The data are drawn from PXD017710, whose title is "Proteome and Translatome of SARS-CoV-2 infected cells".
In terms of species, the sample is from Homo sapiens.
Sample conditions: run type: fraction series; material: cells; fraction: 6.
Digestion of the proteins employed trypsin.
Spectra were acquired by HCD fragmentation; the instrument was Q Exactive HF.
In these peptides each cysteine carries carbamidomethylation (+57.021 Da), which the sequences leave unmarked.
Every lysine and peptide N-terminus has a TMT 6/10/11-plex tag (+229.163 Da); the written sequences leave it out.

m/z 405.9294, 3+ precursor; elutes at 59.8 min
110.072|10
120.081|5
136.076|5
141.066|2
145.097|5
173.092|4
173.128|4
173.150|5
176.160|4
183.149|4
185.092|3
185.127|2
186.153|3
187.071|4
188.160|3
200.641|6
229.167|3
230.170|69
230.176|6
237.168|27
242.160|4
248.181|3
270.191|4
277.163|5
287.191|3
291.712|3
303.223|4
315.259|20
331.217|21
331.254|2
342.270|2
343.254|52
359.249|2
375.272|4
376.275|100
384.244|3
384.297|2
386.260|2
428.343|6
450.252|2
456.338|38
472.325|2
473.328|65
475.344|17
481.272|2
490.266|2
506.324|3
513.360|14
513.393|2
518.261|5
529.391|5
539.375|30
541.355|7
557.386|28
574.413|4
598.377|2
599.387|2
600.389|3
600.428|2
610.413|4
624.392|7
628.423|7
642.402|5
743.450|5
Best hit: LLTADPK, probability 75%; alternatively IITADPK, probability 25%
Mass alone cannot separate the I and L versions.
Peaks accounted for under the best match: 145.097 is int TA-CO, 173.092 is int TA, 187.071 is int AD, 230.170 is tag ion, 237.168 is y2++, 315.259 is a1, 343.254 is b1, 359.249 is y1-NH3, 376.275 is y1, 428.343 is a2, 456.338 is b2, 473.328 is y2, 529.391 is a3, 539.375 is b3-H2O, 557.386 is b3, 600.428 is a4, 610.413 is b4-H2O, 628.423 is b4, 743.450 is b5